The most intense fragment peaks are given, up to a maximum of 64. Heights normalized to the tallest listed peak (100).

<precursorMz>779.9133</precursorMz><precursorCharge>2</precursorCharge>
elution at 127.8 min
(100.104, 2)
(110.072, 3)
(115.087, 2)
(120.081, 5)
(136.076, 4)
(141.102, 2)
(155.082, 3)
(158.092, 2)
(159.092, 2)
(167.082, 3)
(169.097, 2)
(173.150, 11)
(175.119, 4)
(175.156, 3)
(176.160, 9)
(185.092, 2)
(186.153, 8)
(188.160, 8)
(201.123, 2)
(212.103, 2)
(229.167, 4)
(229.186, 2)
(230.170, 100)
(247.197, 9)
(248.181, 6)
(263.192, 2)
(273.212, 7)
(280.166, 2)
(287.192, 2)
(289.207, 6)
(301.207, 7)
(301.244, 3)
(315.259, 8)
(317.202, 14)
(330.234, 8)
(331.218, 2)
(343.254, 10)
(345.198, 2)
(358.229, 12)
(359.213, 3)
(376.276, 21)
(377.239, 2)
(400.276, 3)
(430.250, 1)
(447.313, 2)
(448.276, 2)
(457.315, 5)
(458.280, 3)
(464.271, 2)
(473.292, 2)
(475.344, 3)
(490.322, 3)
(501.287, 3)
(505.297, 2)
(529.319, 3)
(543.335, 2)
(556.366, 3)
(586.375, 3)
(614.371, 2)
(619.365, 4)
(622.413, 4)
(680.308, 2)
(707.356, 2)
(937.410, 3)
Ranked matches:
#1 [+229.1629]-QFSDDDFVK[+229.1629]	almost certain, 99%
Chemical formula: C65[13C]8H109N13[15N]2O22 | Calculated mass: 1557.8081 Da | Precursor mass error: +2.6 ppm | Intensity explained: 44% | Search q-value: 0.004 | Protein match: Uncharacterized protein (EMIHUDRAFT_450657, R1EBL1) | Protein positions: 570-578 | Measured neutral mass: 1557.812 Da | Cleavage: one end was not made by the enzyme | Order taken from the database: S3-D4
Matched peaks: 120.081 [imm(F)] | 230.170 [cleaved tag] | 330.234 [a_1] | 358.229 [b_1] | 376.276 [y_1] | 475.344 [y_2] | 505.297 [b_2] | 622.413 [y_3] | 707.356 [b_4] | 937.410 [b_6]

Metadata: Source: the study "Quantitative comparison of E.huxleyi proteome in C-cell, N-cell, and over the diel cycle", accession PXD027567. The sample was sourced from Emiliania huxleyi. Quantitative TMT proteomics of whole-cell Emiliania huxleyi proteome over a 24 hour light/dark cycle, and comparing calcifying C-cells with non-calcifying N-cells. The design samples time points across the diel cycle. The protease here was trypsin. MS instrument: Q Exactive HF | fragmentation: HCD.